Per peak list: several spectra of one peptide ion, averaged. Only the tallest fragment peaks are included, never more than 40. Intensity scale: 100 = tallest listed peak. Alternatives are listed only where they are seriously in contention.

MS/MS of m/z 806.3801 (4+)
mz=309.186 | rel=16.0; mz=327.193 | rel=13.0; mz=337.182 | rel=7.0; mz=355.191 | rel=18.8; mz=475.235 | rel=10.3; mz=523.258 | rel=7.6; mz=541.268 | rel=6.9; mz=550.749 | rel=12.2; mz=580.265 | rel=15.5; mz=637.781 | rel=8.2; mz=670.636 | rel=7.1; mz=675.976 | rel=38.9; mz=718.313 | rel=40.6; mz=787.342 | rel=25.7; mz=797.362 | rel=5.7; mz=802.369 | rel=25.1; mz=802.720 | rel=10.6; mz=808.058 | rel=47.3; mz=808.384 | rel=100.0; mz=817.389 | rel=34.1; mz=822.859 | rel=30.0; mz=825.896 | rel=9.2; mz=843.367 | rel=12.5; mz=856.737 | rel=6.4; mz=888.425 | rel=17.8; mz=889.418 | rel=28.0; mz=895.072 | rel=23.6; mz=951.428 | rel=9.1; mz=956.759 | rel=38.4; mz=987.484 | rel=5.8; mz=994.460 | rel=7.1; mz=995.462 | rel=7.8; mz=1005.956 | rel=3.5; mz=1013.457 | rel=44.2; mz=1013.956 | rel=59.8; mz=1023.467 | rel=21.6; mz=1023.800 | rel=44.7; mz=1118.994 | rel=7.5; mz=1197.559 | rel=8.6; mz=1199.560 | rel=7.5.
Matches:
* GPSIWDSFAHVPGNIAGNQN[Deamidated]GDVAVDQYHR - very likely
PTMs: deamidation on N20
Elemental formula: C141H204N42O46
Theoretical neutral mass: 3221.4915 Da
Bond coverage: 14 of 29
Ions assigned:
327.193 a4
337.182 b4-H2O
355.191 b4
475.235 y3
523.258 b5-H2O
541.268 b5
580.265 y10^2+
637.781 y11^2+
675.976 y19^3+
718.313 y5
787.342 y14^2+
817.389 y6
822.859 y15^2+
888.425 y7
956.759 y26^3+
987.484 y8
994.460 y27^3+
1013.457 y19^2+
1013.956 y19^2+ isotope
1023.467 y28^3+
1023.800 y28^3+ isotope
1197.559 b11

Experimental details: Organism of origin: Zea mays. Frag. method: CID.